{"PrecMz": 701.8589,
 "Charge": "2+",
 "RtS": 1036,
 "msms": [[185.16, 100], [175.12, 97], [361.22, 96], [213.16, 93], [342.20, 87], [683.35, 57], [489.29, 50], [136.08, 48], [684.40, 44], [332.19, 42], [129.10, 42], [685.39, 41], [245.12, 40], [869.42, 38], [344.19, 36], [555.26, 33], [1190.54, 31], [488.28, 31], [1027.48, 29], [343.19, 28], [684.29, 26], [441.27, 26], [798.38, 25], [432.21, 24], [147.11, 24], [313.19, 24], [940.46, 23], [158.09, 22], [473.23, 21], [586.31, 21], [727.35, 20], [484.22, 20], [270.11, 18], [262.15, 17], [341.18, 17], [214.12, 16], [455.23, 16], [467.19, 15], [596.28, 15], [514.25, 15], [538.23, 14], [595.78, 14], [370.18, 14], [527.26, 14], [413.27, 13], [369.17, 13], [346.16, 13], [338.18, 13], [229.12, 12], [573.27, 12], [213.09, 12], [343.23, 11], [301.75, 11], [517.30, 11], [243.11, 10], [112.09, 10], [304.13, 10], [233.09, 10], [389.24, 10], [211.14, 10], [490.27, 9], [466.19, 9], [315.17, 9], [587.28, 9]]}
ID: LVYSAAANASH(+57.02)NK
Confidence: leaning
Observed mass: 1401.703 Da
Fragment assignments: y1-H2O (129.10) | imm Y (136.08) | y1 (147.11) | a2 (185.16) | b2 (213.16) | internal AAA (214.12) | y3 (455.23) | y10++ (514.25) | y11-NH3++ (587.28) | y11++ (595.78) | y5-NH3 (596.28) | y6 (727.35) | y7 (798.38) | y8 (869.42) | y9 (940.46) | y10 (1027.48) | y11 (1190.54)

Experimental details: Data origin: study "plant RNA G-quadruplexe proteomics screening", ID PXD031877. Species sampled: Arabidopsis thaliana. Sample details: material: 7-day-old seedling lysate. The protease here was trypsin. Mass spectrometer used: Q Exactive HF-X.